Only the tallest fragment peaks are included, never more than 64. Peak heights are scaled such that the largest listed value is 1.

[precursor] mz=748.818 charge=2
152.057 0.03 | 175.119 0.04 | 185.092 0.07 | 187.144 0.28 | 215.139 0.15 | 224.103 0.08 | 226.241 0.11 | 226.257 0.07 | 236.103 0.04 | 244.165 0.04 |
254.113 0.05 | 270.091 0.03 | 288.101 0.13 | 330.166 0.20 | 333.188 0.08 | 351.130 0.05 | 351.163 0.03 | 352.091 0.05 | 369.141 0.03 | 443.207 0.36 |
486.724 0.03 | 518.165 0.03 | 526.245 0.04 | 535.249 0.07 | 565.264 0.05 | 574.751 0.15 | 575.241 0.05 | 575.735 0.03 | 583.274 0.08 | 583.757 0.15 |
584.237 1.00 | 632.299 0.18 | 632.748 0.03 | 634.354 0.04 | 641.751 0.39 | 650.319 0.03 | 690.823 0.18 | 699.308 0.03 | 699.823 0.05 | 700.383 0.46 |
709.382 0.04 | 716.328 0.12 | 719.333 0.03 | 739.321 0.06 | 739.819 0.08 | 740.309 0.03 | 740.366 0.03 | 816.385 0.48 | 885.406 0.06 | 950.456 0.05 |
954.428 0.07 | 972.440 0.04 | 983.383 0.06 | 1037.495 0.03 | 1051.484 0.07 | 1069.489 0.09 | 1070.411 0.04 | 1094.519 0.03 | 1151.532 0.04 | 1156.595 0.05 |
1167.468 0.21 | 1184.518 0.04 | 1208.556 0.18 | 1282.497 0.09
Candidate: TLDPSS[+79.9663]PSPSDASR 0.99
Elemental formula: C57H94N17O28P
Backbone bonds with an ion: 10 of 13
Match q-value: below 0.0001
From protein: T6D22.13 (At1g08050, Q9LN03)
Protein positions: 25-38
Protein's organism: Arabidopsis thaliana
Peak identities:
y1: 175.119
int PS: 185.092
a2: 187.144
b2: 215.139
b3: 330.166
y3: 333.188
y7-H2O 2+: 351.163
int PSS[+79.9663]: 352.091
y9-H3PO4 2+: 443.207
y10-H3PO4 2+: 486.724
y5: 535.249
b6-H3PO4: 583.274
y11 2+: 584.237
y6: 632.299
y12-H2O 2+: 632.748
y12 2+: 641.751
p-H3PO4 2+: 699.823
y7: 719.333
p-H2O 2+: 739.819
p-NH3 2+: 740.309
y8: 816.385
y9-H3PO4: 885.406
y10-H3PO4: 972.440
y9: 983.383
y11-H3PO4: 1069.489
y10: 1070.411
y11: 1167.468
y12-H3PO4: 1184.518
y12: 1282.497

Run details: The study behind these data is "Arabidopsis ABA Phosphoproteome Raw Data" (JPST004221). The sample was prepared from Arabidopsis thaliana. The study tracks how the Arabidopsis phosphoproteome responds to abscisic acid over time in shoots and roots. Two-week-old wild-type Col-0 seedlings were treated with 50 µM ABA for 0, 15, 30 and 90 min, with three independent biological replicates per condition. Experimental condition: strain: Col-0; genotype: wild type; material: root; treatment: abscisic acid (ABA); dose: 50 µM; time: 0 min; extract: phosphopeptide enrichment (HAMMOC). The digestion used trypsin. The instrument in this experiment was Q Exactive; ions were fragmented by HCD.